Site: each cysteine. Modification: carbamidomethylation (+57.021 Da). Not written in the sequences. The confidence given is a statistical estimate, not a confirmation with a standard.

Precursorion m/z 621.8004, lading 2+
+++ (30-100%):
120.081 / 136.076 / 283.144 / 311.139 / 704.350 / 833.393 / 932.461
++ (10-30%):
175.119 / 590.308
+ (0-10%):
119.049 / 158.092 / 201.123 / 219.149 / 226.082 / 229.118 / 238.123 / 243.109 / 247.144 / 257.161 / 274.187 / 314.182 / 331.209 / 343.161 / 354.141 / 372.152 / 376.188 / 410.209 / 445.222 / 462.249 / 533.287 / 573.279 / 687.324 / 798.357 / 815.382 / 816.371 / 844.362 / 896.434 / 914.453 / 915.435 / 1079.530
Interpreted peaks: 120.081 -> Imm-F, 136.076 -> Imm-Y, 158.092 -> y1-NH3, 175.119 -> y1, 201.123 -> internal VE-CO, 219.149 -> internal FV-CO, 229.118 -> internal VE, 243.109 -> internal NGA, 247.144 -> internal FV, 257.161 -> y2-NH3, 274.187 -> y2, 283.144 -> a2, 311.139 -> b2, 314.182 -> y3-NH3, 331.209 -> y3, 343.161 -> internal VEN, 372.152 -> internal ENGA, 376.188 -> internal FVE, 410.209 -> b3, 445.222 -> y4-NH3, 462.249 -> y4, 533.287 -> y5, 573.279 -> y6-NH3, 590.308 -> y6, 687.324 -> y7-NH3, 704.350 -> y7, 815.382 -> y8-H2O, 816.371 -> y8-NH3, 833.393 -> y8, 914.453 -> y9-H2O, 915.435 -> y9-NH3, 932.461 -> y9, 1079.530 -> y10
Likeliest peptide: YFVENGAMGVR (prob. 99%)
PTMs: none | Intensity explained: 98% | Bonds covered: 10 of 10 | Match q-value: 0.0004 | Protein match: T-complex protein 1 subunit alpha (LOC118269738, A0A2H1X176) | Residues: 302-312 | Neutral mass: 1241.586 Da

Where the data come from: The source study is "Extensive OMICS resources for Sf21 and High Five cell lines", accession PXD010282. The study covers Spodoptera frugiperda and Trichoplusia ni. Sample conditions: strain: Sf21; material: cells; extract: tryptic peptides, high pH reversed-phase prefractionated; method: MaxQuant Andromeda peak list, HCD FTMS. Peptides were produced with trypsin as the protease. Charge deconvolution was applied to those fragments whose charge was readable.